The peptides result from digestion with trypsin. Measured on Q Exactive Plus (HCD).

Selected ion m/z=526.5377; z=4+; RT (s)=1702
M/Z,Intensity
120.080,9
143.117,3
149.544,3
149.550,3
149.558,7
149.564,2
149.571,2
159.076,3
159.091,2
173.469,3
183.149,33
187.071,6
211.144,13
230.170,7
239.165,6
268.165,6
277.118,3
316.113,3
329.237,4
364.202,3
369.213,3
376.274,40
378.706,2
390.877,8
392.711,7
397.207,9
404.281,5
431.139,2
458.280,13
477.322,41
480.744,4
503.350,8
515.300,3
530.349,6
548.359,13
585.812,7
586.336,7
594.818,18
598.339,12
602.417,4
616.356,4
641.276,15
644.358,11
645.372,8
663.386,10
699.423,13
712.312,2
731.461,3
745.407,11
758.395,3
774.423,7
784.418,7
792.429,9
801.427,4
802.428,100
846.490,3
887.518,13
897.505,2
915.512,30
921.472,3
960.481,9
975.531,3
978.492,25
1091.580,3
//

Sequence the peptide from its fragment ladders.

Taking the precursor at m/z 526.5377 with its charge of 4+, we get a neutral mass of 2102.122 Da.

From a start of water plus a proton (19.018), the y ions read from the C-terminal end:
y1 376.274: +357.256 = K(+229.16)
y2 477.322: +101.048 = T
y3 548.359: +71.037 = A
y4 663.386: +115.027 = D
y5 792.429: +129.043 = E
y6 921.472: +129.043 = E
y7 978.492: +57.020 = G
y8 1091.580: +113.088 = L/I
Intact peptide (MH+) less the final y ion: 1011.55 = a gap, left open

b ladder, starting at 1.007 for a proton, read from the N-terminus:
b1 329.237: +328.230 = V with the terminal +229.16
b2 458.280: +129.043 = E
b3 644.358: +186.078 = W
b4 745.407: +101.049 = T
b5 802.428: +57.021 = G
b6 915.512: +113.084 = L/I

From b 915.512, y 1091.580 and the neutral mass: 97.04 = P

The peptide [TMT6plex]-VEWTGIPIGEEDATK[TMT6plex] is the match, with a theoretical mass of 2102.130 Da. Note that the steps do not separate L from I.

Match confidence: 0.99
Annotation: y1 +K[TMT6plex] 376.274 | y2 +T 477.322 | y2^2 239.165 | y3 +A 548.359 | y4 +D 663.386 | y5 +E 792.429 | y6 +E 921.472 | y7 +G 978.492 | y8 +I 1091.580 | y9^2 +P 594.818 | b1 +[TMT6plex]-V 329.237 | b2 +E 458.280 | b3 +W 644.358 | b4 +T 745.407 | b5 +G 802.428 | b6 +I 915.512 | y3-H2O 530.349 | y4-H2O 645.372 | y5-H2O 774.423 | y7-H2O 960.481 | y7-H2O^2 480.744 | y9-H2O^2 585.812 | b5-H2O 784.418 | b6-H2O 897.505 | a6 887.518 | internal TG 159.076 | internal IP-CO 183.149 | internal GE 187.071 | internal IP 211.144 | internal GIP 268.165 | internal GEE 316.113 | internal TGIP 369.213 | internal PIGE 397.207 | internal GEED 431.139 | internal PIGEED 641.276 | imm(W) 159.091 | whole tag 230.170